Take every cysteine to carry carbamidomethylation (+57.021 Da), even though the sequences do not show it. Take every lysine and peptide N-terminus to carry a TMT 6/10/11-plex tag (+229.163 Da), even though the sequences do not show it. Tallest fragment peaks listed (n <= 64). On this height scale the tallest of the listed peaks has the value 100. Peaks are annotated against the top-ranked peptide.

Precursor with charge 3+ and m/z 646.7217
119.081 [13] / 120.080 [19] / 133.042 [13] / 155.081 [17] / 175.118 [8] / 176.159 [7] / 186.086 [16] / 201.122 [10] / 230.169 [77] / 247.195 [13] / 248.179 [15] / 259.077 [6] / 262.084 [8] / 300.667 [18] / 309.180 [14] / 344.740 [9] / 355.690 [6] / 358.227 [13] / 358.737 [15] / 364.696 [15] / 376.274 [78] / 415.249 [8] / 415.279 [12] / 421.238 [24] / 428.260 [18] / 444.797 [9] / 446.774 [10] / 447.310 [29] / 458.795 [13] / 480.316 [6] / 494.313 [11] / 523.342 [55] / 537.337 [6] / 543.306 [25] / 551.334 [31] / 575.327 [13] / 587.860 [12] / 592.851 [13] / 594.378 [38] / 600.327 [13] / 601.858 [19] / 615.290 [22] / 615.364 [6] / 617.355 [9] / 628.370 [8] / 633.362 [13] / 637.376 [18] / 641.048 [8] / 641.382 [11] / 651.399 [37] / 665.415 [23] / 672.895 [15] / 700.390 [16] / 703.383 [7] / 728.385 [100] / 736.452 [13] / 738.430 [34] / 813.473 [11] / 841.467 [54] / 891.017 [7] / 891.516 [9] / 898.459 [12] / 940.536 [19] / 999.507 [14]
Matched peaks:
| m/z | ion |
|---|---|
| 376.274 | y1 |
| 447.310 | y2 |
| 594.378 | y3 |
| 665.415 | y4 |
| 736.452 | y5 |
| 358.737 | b2^2 |
| 415.279 | b3^2 |
| 458.795 | b4^2 |
| 494.313 | b5^2 |
| 551.334 | b6^2 |
| 601.858 | b7^2 |
| 637.376 | b8^2 |
| 672.895 | b9^2 |
| 592.851 | b7-H2O^2 |
| 628.370 | b8-H2O^2 |
| 641.048 | precursor-NH3^3 |
| 120.080 | imm. F |
| 230.169 | intact tag |
| 641.382 | precursor-NH3^3 iso1 |
Top candidate: KELSANTAAFAK
Est. probability: 99%
Modifications: only the fixed ones | Monoisotopic mass: 1937.1554 Da | Cleavages seen: 10 of 11 | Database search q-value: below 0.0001 | From protein: Sorting nexin-2 (Snx2, Q9CWK8) | Protein positions: 335-346 | Precursor neutral mass: 1937.143 Da | Order taken from the database: K1-E2

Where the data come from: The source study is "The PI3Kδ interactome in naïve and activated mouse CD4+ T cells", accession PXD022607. The sample analysed here came from Mus musculus. Digestion was done with trypsin. Instrument used: Q Exactive Plus. Fragmentation used: HCD.